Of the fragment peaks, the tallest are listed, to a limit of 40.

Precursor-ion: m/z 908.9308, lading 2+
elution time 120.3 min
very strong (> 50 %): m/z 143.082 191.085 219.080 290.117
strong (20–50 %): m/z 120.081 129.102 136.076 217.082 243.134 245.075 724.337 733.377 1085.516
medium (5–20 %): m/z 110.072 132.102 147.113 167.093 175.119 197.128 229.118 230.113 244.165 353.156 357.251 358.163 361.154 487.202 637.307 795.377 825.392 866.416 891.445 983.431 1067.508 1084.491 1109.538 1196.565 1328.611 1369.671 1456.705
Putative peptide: SMAASGNLGH(cam)TPFLDEL
Posterior probability: 70%
Peak annotations:
* 219.080 = b2
* 290.117 = b3
* 191.085 = a2
* 143.082 = int(AA)
* 243.134 = y2-18
* 245.075 = int(DE)
* 120.081 = Imm-F
* 733.377 = y6
* 217.082 = int(DE-28)
* 1085.516 = y9
* 358.163 = y3-18
* 1456.705 = y13
* 361.154 = b4
* 1067.508 = y9-18
* 229.118 = int(LD)
* 1084.491 = b11
* 353.156 = int(GH(cam)T)
* 1369.671 = y12
* 487.202 = b6-18
* 230.113 = int(AAS)
* 110.072 = Imm-H
* 132.102 = y1
* 1328.611 = b13
* 983.431 = b10

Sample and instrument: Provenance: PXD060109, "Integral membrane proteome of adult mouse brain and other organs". The sample was sourced from Mus musculus. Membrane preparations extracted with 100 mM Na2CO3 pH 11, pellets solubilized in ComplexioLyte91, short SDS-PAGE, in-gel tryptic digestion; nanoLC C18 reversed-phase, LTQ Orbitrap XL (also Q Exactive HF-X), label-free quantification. Experimental condition: genotype: wild type; material: heart; extract: integral membrane fraction (carbonate-extracted); time: adult. The protease here was trypsin.